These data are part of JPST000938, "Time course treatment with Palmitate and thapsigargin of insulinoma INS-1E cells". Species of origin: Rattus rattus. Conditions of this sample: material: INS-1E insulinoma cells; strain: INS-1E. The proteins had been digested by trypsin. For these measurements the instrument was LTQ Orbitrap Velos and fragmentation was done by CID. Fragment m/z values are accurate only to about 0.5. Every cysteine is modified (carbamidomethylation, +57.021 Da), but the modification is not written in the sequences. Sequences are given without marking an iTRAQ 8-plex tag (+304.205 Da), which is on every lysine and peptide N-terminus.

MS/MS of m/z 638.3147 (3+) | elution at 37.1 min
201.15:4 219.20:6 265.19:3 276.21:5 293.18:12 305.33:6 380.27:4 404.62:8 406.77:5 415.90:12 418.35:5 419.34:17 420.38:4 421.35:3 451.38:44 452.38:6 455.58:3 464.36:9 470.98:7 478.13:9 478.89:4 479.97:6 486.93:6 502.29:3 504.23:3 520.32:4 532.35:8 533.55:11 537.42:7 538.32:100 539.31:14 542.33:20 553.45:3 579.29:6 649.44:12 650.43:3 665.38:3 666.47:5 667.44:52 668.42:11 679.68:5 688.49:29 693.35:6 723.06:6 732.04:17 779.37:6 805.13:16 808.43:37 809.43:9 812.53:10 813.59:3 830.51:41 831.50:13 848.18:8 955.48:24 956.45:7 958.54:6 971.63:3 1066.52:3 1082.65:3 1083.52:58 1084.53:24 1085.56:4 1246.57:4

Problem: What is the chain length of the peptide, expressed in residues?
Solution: The peptide is 10 residues long.

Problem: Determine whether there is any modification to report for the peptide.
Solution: The answer is no.

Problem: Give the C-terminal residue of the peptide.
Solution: That is lysine (K).

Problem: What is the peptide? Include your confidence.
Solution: {"NCNDFQYESK": "99%"}

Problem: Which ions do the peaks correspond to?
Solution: y2 (538.32), b6 (1083.52), y3 (667.44), y1 (451.38), y4 (830.51), b4 (808.43), b8^2 (688.49), b6 isotope (1084.53), b5 (955.48), b6^2 (542.33), b1 (419.34), b9^2 (732.04), y2 isotope (539.31), y4 isotope (831.50), y3-H2O (649.44), y4^2 (415.90), y3 isotope (668.42), b6-H2O^2 (533.55), y4-H2O (812.53), b5^2 (478.13), b4 isotope (809.43), b5 isotope (956.45), b2 (579.29), b3 (693.35), y5^2 (479.97), y5 (958.54), y1 isotope (452.38), b7 (1246.57), b1 isotope (420.38), y2-H2O (520.32), a3 (665.38), b6-NH3 (1066.52), y4-H2O isotope (813.59), y6^2 (553.45)

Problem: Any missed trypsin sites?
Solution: There are none.

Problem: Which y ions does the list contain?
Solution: y1, y2, y3, y4, y5 and y6.

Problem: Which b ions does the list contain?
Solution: b1, b2, b3, b4, b5, b6, b7, b8 and b9.